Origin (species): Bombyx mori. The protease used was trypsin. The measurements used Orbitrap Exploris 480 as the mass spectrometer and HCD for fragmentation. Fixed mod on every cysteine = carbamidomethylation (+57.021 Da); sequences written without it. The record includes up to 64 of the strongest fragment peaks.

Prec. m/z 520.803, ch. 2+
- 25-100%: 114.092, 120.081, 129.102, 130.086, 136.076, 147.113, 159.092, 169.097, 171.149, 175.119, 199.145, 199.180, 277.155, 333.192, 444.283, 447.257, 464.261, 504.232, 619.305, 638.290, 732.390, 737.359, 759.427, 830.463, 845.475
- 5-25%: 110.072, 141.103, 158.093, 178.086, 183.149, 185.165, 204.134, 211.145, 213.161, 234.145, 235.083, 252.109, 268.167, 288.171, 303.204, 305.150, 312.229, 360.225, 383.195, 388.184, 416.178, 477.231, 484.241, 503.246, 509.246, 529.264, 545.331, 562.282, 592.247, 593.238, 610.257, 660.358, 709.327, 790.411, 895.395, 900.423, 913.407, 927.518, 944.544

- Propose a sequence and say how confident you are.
  LPAVDTPISK (prob. 99%)

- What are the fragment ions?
  y1-H2O at 129.102, y1-NH3 at 130.086, y1 at 147.113, a2 at 183.149, b2 at 211.145, y2 at 234.145, y4 at 444.283, y9^2+ at 464.261, y5 at 545.331, y6 at 660.358, y7 at 759.427, y8 at 830.463, y9 at 927.518

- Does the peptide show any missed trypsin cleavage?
  No missed cleavages.

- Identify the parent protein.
  PAS domain-containing serine/threonine-protein kinase (A0A8R2LVH4), residues 317 to 326.

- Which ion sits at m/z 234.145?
  Peak m/z 234.145 -> y2: the last 2 residues (SK), charge 1+.